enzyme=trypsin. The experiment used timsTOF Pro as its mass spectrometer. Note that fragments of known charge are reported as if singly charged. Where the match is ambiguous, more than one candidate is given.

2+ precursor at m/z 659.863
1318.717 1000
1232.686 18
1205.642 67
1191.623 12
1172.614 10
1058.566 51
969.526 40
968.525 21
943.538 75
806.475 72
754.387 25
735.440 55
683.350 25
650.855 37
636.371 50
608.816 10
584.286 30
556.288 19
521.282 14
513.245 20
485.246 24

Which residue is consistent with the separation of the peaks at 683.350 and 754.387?
gap=71.037; residue=alanine (A); residue mass=71.037

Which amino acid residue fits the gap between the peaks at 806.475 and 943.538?
The spacing of 137.063 matches histidine (H), whose residue mass is 137.059.

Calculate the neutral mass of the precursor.
First m/z − 1.00728, then × 2: 1317.711 Da.

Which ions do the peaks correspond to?
b_4: 513.245
y_9-17^2+: 521.282
a_5: 556.288
b_5: 584.286
y_5: 636.371
prec-18^2+: 650.855
b_6: 683.350
y_6: 735.440
b_7: 754.387
y_7: 806.475
y_8: 943.538
b_8: 968.525
y_9: 1058.566
b_10: 1172.614
y_10: 1205.642
prec: 1318.717

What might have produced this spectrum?
  LFDHAVAK[hydroxyisobutyryl]FGK - strong

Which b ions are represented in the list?
b4, b5, b6, b7, b8 and b10.

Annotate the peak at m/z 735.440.
m/z 735.440 corresponds to y_6, i.e. the last 6 residues (VAKFGK), charge 1+.